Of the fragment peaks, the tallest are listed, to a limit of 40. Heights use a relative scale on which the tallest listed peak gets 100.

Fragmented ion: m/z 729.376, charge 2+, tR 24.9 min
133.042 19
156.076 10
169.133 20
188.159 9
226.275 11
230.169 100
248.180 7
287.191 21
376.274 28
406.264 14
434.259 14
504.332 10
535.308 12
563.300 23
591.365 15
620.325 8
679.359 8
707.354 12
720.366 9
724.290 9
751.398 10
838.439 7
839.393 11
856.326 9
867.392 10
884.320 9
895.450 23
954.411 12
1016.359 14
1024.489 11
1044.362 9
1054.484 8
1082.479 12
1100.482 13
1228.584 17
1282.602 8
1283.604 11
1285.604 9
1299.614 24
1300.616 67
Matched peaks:
* 376.274 = y1
* 504.332 = y2
* 591.365 = y3
* 751.398 = y4
* 838.439 = y5
* 895.450 = y6
* 1024.489 = y7
* 287.191 = b1
* 434.259 = b2
* 563.300 = b3
* 620.325 = b4
* 707.354 = b5
* 867.392 = b6
* 954.411 = b7
* 1082.479 = b8
* 406.264 = a2
* 535.308 = a3
* 679.359 = a5
* 839.393 = a6
* 1054.484 = a8
* 720.366 = precursor-H2O 2+
* 133.042 = imm. C(cam)
* 230.169 = intact tag
Possible identities:
1) [TMT6plex]-GFEGSC[Carbamidomethyl]SQK[TMT6plex]: confident
Calculated mass: 1456.7386 Da; Bonds covered: 8 of 8; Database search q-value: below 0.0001; From protein: 17S U2 SnRNP complex component HTATSF1 (HTATSF1, O43719); Organism: Homo sapiens; Measured neutral mass: 1456.737 Da; Stretches of unproven order: none

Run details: The sample analysed here came from Homo sapiens. Sample conditions: strain: SaOS-2; material: osteosarcoma cells; tmt mix: MST4 overexpression and empty vector control, three replicates each. Peptides were generated by digestion with trypsin. The fragmentation method was HCD, and the measurements were made on Orbitrap Fusion.